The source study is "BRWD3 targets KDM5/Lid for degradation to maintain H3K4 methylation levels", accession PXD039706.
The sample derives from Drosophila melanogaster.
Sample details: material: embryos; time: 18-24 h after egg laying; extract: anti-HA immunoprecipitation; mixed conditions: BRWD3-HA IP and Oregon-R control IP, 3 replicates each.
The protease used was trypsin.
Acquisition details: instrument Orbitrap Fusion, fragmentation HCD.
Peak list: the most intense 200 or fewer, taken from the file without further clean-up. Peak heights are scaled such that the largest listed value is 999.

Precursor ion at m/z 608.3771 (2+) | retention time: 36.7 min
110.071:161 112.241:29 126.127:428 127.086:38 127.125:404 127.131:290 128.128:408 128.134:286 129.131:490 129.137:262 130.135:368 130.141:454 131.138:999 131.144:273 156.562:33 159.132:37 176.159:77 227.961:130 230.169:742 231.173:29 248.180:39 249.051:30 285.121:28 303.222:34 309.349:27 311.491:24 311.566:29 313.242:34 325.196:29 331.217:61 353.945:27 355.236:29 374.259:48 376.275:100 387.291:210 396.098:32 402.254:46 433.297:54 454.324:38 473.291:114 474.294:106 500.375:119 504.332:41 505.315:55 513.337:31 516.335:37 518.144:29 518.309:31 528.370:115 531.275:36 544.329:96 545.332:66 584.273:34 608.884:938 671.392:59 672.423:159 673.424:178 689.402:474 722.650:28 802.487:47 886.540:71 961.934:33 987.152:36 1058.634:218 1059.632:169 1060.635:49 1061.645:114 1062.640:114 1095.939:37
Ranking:
1. (+229.16)-TAAAPAAGK(+229.16) (0.99)
Molecular formula: C48[13C]8H96N12[15N]2O15
Theoretical neutral mass: 1214.7389 Da
Intensity explained: 60%
Bonds covered: 7 of 8
Protein's organism: Drosophila melanogaster
Precursor neutral mass: 1214.740 Da
Ion assignments: 131.138 [reporter ion] | 230.169 [tag ion] | 129.131 [reporter ion] | 130.141 [reporter ion] | 126.127 [reporter ion] | 128.128 [reporter ion] | 127.125 [reporter ion] | 130.135 [reporter ion] | 127.131 [reporter ion] | 128.134 [reporter ion] | 131.144 [reporter ion] | 129.137 [reporter ion] | 672.423 [y5] | 473.291 [b3] | 376.275 [y1] | 544.329 [b4] | 545.332 [b4 M+1] | 331.217 [b1] | 433.297 [y2] | 374.259 [a2] | 402.254 [b2] | 504.332 [y3] | 516.335 [a4] | 303.222 [a1] | 231.173 [tag ion M+1]